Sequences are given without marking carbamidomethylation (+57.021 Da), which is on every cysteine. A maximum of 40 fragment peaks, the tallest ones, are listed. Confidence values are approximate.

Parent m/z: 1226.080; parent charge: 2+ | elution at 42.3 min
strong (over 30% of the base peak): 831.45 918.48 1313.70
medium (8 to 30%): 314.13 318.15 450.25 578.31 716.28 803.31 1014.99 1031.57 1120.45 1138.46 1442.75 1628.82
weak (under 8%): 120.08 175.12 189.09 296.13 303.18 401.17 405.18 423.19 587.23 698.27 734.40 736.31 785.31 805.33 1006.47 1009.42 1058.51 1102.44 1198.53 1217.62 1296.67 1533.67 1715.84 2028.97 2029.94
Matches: {"STFSPTDSGEEPGQLSPGVQFQR": "high"}
Elemental formula: C105H159N29O39
Matched intensity: 88%
Bonds covered: 15 of 22
From protein: Cyclin-dependent kinase 18 (CDK18, Q07002)
Location: 59-81
Organism: Homo sapiens
Observed mass: 2450.145 Da
Ion assignments: y1 at 175.12 | y2 at 303.18 | y3 at 450.25 | y4 at 578.31 | y6 at 734.40 | y7 at 831.45 | y8 at 918.48 | y9 at 1031.57 | y12 at 1313.70 | y13 at 1442.75 | y15 at 1628.82 | y16 at 1715.84 | y19 at 2028.97 | y19 2+ at 1014.99 | y20 2+ at 1058.51 | b2 at 189.09 | b4 at 423.19 | b10 at 1009.42 | b11 at 1138.46 | b15 at 1533.67 | y12-NH3 at 1296.67 | y19-NH3 2+ at 1006.47 | b3-H2O at 318.15 | b4-H2O at 405.18 | b11-H2O at 1120.45 | internal PTD-H2O at 296.13 | internal PTD at 314.13 | internal SPTD at 401.17 | internal PTDSGE at 587.23 | imm F at 120.08

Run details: The sample is from Homo sapiens. Peptides were fragmented with HCD.